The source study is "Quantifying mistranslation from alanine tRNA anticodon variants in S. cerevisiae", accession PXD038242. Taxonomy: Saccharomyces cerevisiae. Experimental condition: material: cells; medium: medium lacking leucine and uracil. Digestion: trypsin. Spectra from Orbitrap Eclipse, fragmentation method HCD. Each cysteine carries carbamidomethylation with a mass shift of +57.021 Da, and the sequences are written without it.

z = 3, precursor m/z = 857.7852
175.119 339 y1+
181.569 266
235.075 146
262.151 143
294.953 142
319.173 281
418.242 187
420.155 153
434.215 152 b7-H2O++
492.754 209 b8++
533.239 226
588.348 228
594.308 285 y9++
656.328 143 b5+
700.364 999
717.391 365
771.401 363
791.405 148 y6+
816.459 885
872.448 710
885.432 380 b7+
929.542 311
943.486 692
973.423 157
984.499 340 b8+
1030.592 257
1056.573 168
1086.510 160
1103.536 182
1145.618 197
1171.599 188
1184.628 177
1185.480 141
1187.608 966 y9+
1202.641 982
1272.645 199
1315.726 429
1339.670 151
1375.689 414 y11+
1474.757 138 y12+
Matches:
1) K[Acetyl]QIDETQVLVSTPEK[Acetyl]WDITTR [0.40]